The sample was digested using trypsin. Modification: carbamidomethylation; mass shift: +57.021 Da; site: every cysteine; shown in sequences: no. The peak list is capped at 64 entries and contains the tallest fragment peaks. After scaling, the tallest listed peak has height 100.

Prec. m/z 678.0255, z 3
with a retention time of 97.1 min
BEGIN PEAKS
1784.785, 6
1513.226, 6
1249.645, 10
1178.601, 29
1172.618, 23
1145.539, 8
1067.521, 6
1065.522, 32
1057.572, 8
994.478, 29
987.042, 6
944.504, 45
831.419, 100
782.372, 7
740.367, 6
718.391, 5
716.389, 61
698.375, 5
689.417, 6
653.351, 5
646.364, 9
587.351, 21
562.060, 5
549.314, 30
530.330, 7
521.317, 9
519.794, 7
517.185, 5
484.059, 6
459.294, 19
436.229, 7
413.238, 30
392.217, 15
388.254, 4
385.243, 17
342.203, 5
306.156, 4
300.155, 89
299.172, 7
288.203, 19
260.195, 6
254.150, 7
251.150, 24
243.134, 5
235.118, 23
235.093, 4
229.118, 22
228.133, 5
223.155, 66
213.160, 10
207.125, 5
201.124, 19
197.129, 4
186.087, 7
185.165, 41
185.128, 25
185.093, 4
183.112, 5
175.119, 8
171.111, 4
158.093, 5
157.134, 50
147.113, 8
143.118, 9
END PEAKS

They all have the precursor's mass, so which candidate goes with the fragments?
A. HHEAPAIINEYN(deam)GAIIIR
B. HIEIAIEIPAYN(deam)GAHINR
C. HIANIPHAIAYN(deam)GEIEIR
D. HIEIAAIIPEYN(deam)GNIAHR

The answer is HIANIPHAIAYN(deam)GEIEIR, option C. b and y ion matches: 2 for A, 2 for B, 15 for C and 2 for D.

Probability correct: 98%
Fragment assignments: 157.134 int(IA-CO) | 158.093 y1-NH3 | 175.119 y1 | 185.128 int(IA) | 186.087 int(AN) | 207.125 int(PH-CO) | 223.155 a2 | 228.133 int(NI) | 235.118 int(PH) | 243.134 int(EI) | 251.150 b2 | 288.203 y2 | 299.172 int(IAN) | 300.155 int(GEI) | 306.156 int(PHA) | 392.217 b7^2+ | 436.229 b4 | 519.794 b10^2+ | 521.317 a5 | 530.330 y4 | 549.314 b5 | 646.364 b6 | 698.375 y6-H2O | 716.389 y6 | 831.419 y7 | 994.478 y8 | 1065.522 y9 | 1178.601 y10 | 1249.645 y11